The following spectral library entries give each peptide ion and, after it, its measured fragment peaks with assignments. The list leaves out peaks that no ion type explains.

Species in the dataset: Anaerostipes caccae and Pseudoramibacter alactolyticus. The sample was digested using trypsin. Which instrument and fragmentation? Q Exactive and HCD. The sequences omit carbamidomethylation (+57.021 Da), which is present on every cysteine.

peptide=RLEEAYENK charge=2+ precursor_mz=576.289
(84.045 8) "imm(E-H2O)",
(84.081 48) "imm(K-NH3)",
(86.097 20) "imm(L/I)",
(87.056 12) "imm(N)",
(102.056 15) "imm(E)",
(129.103 100) "y1-H2O",
(130.086 21) "y1-NH3",
(136.076 18) "imm(Y)",
(147.113 37) "y1",
(243.146 6) "y2-H2O",
(244.129 17) "y2-NH3",
(261.156 19) "y2",
(528.275 17) "b4",
(567.775 11) "parent-NH3²⁺",
(599.312 17) "b5",
(762.369 19) "b6",
(863.421 22) "a7",
(891.423 45) "b7",
(1005.452 14) "b8"
Reliability: confident

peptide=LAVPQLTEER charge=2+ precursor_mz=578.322
(84.045 8) "imm(E-H2O)",
(86.097 65) "imm(L/I)",
(101.071 9) "imm(Q)",
(102.055 5) "imm(E)",
(143.117 7) "internal-AV-CO",
(157.134 19) "a2",
(169.133 3) "internal-VP-CO",
(171.112 5) "internal-AV",
(175.119 10) "y1",
(185.128 55) "b2",
(197.128 5) "internal-VP",
(226.118 20) "internal-PQ",
(242.149 5) "internal-QL",
(284.197 4) "b3",
(304.162 8) "y2",
(428.211 9) "y7-NH3²⁺",
(433.204 4) "y3",
(436.727 40) "y7²⁺",
(534.249 11) "y4",
(647.338 26) "y5",
(758.365 6) "y6-NH3",
(872.446 100) "y7"
Reliability: confident

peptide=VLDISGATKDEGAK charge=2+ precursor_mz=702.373
(102.055 4) "imm(E)",
(129.102 32) "y1-H2O",
(130.086 8) "y1-NH3",
(147.112 20) "y1",
(185.165 57) "a2",
(200.138 5) "y2-H2O",
(201.123 37) "y2-NH3",
(213.160 44) "b2",
(229.118 16) "internal-LD",
(230.148 4) "internal-TK",
(275.171 7) "y3",
(316.149 8) "internal-DIS",
(328.186 100) "b3",
(386.202 5) "y4-H2O",
(404.214 17) "y4",
(413.278 13) "a4",
(441.269 4) "b4",
(473.232 4) "y10-H2O²⁺",
(482.238 12) "y10²⁺",
(519.238 9) "y5",
(538.779 12) "y11²⁺",
(596.298 25) "y12²⁺",
(647.330 10) "y6",
(652.834 11) "y13²⁺",
(693.365 6) "parent-H2O²⁺",
(748.383 15) "y7",
(819.414 9) "y8",
(858.430 5) "y9-H2O",
(876.440 48) "y9",
(945.448 6) "y10-H2O",
(963.473 88) "y10",
(1000.518 5) "b10",
(1076.566 17) "y11",
(1174.547 6) "y12-NH3",
(1191.583 40) "y12"
Reliability: confident

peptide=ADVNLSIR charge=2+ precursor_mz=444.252
(72.081 100) "imm(V)",
(86.097 93) "imm(L/I)",
(87.056 4) "imm(N)",
(88.040 5) "imm(D)",
(112.087 3) "imm(R-NH3)",
(158.092 6) "y1-NH3",
(159.077 14) "a2",
(173.129 3) "internal-LS-CO",
(175.119 15) "y1",
(187.072 13) "b2",
(201.123 4) "internal-LS",
(214.118 9) "internal-VN",
(286.140 4) "b3",
(288.203 4) "y2",
(375.235 15) "y3",
(488.319 17) "y4",
(585.336 9) "y5-NH3",
(602.362 36) "y5",
(701.432 15) "y6"
Reliability: confident

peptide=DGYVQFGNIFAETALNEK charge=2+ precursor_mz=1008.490
(228.134 19) "internal-VQ",
(258.145 11) "y2-H2O",
(336.119 89) "b3",
(372.190 10) "y3-H2O",
(390.199 42) "y3",
(435.190 19) "b4",
(503.283 26) "y4",
(563.253 14) "b5",
(574.320 25) "y5",
(675.370 43) "y6",
(804.408 26) "y7",
(875.451 25) "y8",
(1022.518 100) "y9",
(1135.585 30) "y10",
(1249.639 24) "y11",
(1306.652 73) "y12",
(1453.721 88) "y13",
(1564.755 24) "y14-NH3",
(1581.790 30) "y14"
Reliability: confident

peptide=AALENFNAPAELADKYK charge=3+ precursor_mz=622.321
(129.102 10) "y1-H2O",
(130.086 5) "y1-NH3",
(141.102 4) "internal-AP-CO",
(143.081 19) "b2",
(147.112 7) "y1",
(157.133 8) "internal-AL-CO",
(169.097 8) "internal-AP",
(185.128 6) "internal-AL",
(215.138 15) "internal-LE-CO",
(226.082 5) "internal-EN-H2O",
(234.123 14) "internal-NF-CO",
(243.133 18) "internal-LE",
(244.093 7) "internal-EN",
(256.165 15) "b3",
(262.118 24) "internal-NF",
(298.140 12) "internal-PAE",
(310.176 9) "y2",
(333.154 4) "internal-FNA",
(357.177 9) "internal-LEN",
(373.152 4) "internal-ENF-H2O",
(376.161 8) "internal-NFN",
(385.209 4) "b4",
(391.160 4) "internal-ENF",
(438.271 13) "y3",
(447.200 10) "internal-NFNA",
(499.253 3) "b5",
(517.779 27) "y9²⁺",
(553.298 19) "y4",
(597.288 10) "internal-PAELAD",
(610.320 5) "y11²⁺",
(610.818 5) "y11²⁺ iso1",
(624.336 20) "y5",
(646.324 5) "b6",
(683.857 7) "y12²⁺",
(732.365 3) "y13-NH3²⁺",
(737.421 15) "y6",
(740.880 6) "y13²⁺",
(796.887 6) "y14-NH3²⁺",
(805.400 7) "y14²⁺",
(831.404 4) "b8",
(861.940 3) "y15²⁺",
(866.464 17) "y7",
(888.444 10) "y16-H2O²⁺",
(937.500 19) "y8",
(1016.542 8) "y9-H2O",
(1034.550 100) "y9",
(1105.588 21) "y10",
(1202.617 5) "y11-NH3",
(1219.636 21) "y11",
(1366.689 5) "y12",
(1480.747 4) "y13"
Reliability: confident